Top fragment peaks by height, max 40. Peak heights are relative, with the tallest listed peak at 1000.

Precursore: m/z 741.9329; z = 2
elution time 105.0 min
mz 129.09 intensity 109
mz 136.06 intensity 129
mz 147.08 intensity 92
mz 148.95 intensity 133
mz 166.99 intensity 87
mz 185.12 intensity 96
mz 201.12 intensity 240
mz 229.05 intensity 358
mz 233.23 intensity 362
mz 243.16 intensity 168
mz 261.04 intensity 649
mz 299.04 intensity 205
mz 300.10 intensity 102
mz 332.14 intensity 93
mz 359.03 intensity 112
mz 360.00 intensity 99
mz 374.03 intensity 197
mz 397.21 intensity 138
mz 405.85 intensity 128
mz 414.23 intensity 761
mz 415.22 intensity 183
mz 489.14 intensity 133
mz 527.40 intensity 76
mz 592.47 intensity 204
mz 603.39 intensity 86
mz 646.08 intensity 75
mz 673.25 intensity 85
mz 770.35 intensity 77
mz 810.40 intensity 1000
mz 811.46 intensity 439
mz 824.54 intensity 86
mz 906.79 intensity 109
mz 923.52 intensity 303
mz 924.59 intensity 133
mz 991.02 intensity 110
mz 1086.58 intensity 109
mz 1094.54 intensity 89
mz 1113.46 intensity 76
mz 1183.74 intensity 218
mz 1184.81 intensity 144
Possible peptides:
1) DLAPYLPSVIPGLK, 0.99
Modified residues: none
Formula: C71H115N15O19
Precursor mass error: +1.3 ppm
Share of listed intensity explained: 64%
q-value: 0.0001
Observed mass: 1481.851 Da
Stretches of unproven order: D1-L2, S8-V9, P11-L13
Peak assignments: 147.08 y(1), 414.23 y(4), 527.40 y(5), 810.40 y(8), 405.85 y(8)^2, 923.52 y(9), 1086.58 y(10), 1183.74 y(11), 592.47 y(11)^2, 229.05 b(2), 673.25 b(6), 770.35 b(7), 129.09 y(1)-18, 243.16 y(2)-17, 201.12 a(2), 397.21 b(4) or y(4)-17, 136.06 imm. Y, 415.22 y(4)+i, 811.46 y(8)+i, 924.59 y(9)+i, 1184.81 y(11)+i

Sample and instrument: The sample was prepared from Xenopus laevis. Proteins were digested with trypsin. Spectra were acquired by HCD fragmentation; the instrument was Orbitrap Fusion. Fragment m/z values are accurate only to about 0.5.